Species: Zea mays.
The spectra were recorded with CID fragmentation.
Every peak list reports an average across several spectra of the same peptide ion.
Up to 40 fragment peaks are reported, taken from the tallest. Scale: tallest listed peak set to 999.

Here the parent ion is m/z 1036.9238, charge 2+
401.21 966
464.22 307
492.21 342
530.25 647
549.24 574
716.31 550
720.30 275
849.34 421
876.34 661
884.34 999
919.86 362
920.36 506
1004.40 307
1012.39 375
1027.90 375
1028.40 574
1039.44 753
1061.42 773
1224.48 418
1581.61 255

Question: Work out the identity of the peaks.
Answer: 401.21 y3 +PER | 530.25 y4 +E | 716.31 y6 +GE | 876.34 y7 +C(cam) | 1004.40 y8 +Q | 1061.42 y9 +G | 1224.48 y10 +Y | 1581.61 y14 | 884.34 y15(2+) +W | 919.86 y16(2+) +A | 492.21 b4 | 549.24 b5 +G | 720.30 b7 +GN | 849.34 b8 +E | 1012.39 b9 +Y | 464.22 a4 | 1027.90 parent-18(2+) | 1028.40 parent-17(2+) | 920.36 y16(2+) 13C

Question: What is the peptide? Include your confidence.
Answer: AYAWGGNEYGQC(cam)GEEPER
Certainty: almost certain, 99%

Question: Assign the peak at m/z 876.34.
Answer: For m/z 876.34, the assignment is y7: the last 7 residues (CGEEPER), charge 1+.

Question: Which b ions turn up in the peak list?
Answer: b4, b5, b7, b8 and b9.

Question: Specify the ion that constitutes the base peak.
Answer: m/z 884.34 is identified as y15(2+), representing the last 15 residues (WGGNEYGQCGEEPER), charge 2+.